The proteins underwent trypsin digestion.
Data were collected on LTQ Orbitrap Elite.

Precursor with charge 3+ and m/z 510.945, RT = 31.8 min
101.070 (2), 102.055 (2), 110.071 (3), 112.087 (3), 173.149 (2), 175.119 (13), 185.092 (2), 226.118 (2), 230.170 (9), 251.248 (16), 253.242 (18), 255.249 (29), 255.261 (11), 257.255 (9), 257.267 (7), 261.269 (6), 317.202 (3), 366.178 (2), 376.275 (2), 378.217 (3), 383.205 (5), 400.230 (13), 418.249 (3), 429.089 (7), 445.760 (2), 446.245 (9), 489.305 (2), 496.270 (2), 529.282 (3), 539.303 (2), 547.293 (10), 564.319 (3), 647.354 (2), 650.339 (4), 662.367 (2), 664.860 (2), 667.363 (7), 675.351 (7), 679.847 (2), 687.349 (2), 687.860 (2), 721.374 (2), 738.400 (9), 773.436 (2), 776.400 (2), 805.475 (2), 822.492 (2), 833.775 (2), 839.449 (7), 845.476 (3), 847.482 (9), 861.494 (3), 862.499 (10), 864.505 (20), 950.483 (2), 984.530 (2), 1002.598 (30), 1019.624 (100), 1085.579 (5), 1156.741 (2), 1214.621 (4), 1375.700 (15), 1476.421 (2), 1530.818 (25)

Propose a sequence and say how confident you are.
[TMT6plex]-SETQTAQRPQR
How sure: 0.99
Could also be: none close

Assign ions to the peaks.
101.070  Q immonium
102.055  E immonium
112.087  R-NH3 immonium
175.119  y1
230.170  tag ion
317.202  b1
378.217  y6²⁺
383.205  y3-NH3
400.230  y3
418.249  a2
446.245  b2
529.282  b3-H2O
539.303  y4-NH3
547.293  b3
647.354  a4
667.363  y5-NH3
675.351  b4
738.400  y6-NH3
776.400  b5
839.449  y7-NH3
984.530  y8
1085.579  y9
1214.621  y10
1530.818  prec